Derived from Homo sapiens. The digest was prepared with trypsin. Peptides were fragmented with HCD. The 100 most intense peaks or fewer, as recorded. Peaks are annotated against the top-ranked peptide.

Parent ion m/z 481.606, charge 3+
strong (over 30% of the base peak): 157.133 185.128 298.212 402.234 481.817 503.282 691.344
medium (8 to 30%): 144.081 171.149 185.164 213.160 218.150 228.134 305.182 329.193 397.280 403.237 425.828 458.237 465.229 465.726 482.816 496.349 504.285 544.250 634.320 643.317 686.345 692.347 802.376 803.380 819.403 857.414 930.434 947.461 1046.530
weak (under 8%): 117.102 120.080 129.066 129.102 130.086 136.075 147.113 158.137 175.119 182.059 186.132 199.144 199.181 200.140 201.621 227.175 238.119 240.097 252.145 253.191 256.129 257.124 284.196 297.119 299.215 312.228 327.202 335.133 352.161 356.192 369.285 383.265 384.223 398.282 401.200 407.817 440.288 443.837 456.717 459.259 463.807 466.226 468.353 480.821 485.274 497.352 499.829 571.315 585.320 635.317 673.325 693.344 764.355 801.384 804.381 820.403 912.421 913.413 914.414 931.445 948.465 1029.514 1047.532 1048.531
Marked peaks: 402.23 = y(4); 157.13 = a(2); 691.34 = y(7); 185.13 = b(2); 298.21 = b(3); 503.28 = y(5); 397.28 = b(4); 213.16 = internal IV; 802.38 = y(8)-NH3; 185.16 = internal IV-CO; 692.35 = y(7) 13C; 819.40 = y(8); 403.24 = y(4) 13C; 228.13 = internal VQ; 930.43 = y(9)-NH3; 465.23 = y(9)-H2O(2+); 634.32 = y(6); 803.38 = y(8)-NH3 13C; 496.35 = b(5); 1046.53 = y(10); 171.15 = internal VV-CO; 504.29 = y(5) 13C; 947.46 = y(9); 305.18 = y(3); 218.15 = y(2); 820.40 = y(8) 13C; 147.11 = y(1); 369.29 = a(4); 129.10 = y(1)-H2O; 384.22 = y(4)-H2O; 158.14 = a(2) 13C; 485.27 = y(5)-H2O; 401.20 = y(8)-H2O(2+); 693.34 = y(7) 13C2; 931.45 = y(9)-NH3 13C; 312.23 = internal IVV; 199.14 = internal VV; 299.22 = b(3) 13C; 238.12 = internal PSA-H2O; 801.38 = y(8)-H2O; 327.20 = internal VVQ; 398.28 = b(4) 13C; 257.12 = internal QQ; 227.18 = internal LI; 256.13 = internal PSA; 948.47 = y(9) 13C; 1047.53 = y(10) 13C; 186.13 = b(2) 13C; 130.09 = y(1)-NH3; 497.35 = b(5) 13C; 440.29 = internal IVVQ; 252.15 = y(5)(2+); 1048.53 = y(10) 13C2; 199.18 = internal LI-CO; 468.35 = a(5); 804.38 = y(8)-NH3 13C2; 200.14 = y(2)-H2O; 356.19 = internal VQQ; 201.62 = y(4)(2+)
Hits:
1. ALIVVQQGMTPSAK (0.99)
Mods: none
Elemental formula: C63H111N17O19S
Calculated mass: 1441.7963 Da
Protein: DNA-directed RNA polymerases I, II, and III subunit RPABC1 (POLR2E, P19388)
Protein positions: 102-115
Precursor neutral mass: 1441.796 Da
Order taken from the database: A1-L2